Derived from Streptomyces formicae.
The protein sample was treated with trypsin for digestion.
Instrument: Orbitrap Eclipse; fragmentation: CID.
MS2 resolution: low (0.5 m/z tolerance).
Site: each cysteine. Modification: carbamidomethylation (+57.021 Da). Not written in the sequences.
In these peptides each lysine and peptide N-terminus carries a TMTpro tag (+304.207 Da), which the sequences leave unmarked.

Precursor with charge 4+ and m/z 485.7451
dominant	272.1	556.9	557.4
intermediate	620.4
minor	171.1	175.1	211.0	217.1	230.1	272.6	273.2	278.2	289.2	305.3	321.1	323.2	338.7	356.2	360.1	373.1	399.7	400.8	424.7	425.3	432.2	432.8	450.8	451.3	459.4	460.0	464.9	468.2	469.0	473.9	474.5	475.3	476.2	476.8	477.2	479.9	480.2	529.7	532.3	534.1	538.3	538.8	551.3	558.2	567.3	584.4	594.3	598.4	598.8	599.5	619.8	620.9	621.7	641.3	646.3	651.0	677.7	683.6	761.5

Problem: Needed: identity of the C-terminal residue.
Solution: R, that is, arginine.

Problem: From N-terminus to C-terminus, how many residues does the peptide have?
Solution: Length: 15 residues.

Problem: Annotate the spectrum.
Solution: y1 +R 175.1; y2 +P 272.1; y7(2+) 373.1; b5(2+) 424.7; b13(3+) 557.4

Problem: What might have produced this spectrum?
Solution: GYGHEPLHVSGDDPR (90%)

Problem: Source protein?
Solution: Probable phosphoketolase (KY5_7543c, A0A291QLH4), residues 223 to 237.

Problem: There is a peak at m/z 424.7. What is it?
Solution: mz=424.7; ion=b5(2+); description=the first 5 residues (GYGHE), charge 2+

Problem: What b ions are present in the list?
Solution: b5 and b13.

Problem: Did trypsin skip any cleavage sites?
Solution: Zero missed sites.